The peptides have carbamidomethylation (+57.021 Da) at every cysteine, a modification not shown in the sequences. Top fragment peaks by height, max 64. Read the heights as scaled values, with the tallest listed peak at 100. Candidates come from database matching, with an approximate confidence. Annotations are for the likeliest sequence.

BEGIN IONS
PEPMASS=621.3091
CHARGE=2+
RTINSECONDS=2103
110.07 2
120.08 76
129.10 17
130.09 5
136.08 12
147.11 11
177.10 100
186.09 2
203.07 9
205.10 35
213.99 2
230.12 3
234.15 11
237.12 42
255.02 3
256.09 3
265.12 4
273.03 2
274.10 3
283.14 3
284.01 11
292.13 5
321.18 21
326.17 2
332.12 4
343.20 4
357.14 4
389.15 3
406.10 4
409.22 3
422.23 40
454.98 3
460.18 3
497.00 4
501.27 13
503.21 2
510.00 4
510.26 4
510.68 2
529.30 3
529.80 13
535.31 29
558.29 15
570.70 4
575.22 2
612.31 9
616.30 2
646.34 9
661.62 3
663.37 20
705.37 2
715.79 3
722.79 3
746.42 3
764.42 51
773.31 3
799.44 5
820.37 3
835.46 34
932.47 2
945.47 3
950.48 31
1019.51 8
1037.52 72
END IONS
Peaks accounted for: 147.11: y1 +K | 234.15: y2 +S | 321.18: y3 +S | 422.23: y4 +T | 535.31: y5 +I | 663.37: y6 +Q | 764.42: y7 +T | 835.46: y8 +A | 950.48: y9 +N(deam) | 1037.52: y10 +S | 205.10: b2 +GF | 292.13: b3 +S | 129.10: y1-H2O | 130.09: y1-NH3 | 646.34: y6-NH3 | 409.22: y8-H2O²⁺ | 932.47: y9-H2O | 1019.51: y10-H2O | 510.26: y10-H2O²⁺ | 389.15: b4-H2O | 460.18: b5-H2O | 177.10: a2 | 612.31: prec-H2O²⁺ | 203.07: int SN(deam) | 230.12: int TQ | 256.09: int SN(deam)A-H2O | 274.10: int SN(deam)A | 343.20: int TQI | 120.08: immonium F
Suggested sequence: GFSN(deam)ATQITSSK (0.99)
Modified residues: deamidation on N4
Chemical formula: C52H84N14O21
Monoisotopic mass: 1240.5935 Da
Matched intensity: 76%
Protein: Metal cation symporter ZIP8 (SLC39A8, Q9C0K1)
Protein positions: 85-96
Species: Homo sapiens

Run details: The biological material was derived from Homo sapiens. Fragmentation was done with HCD.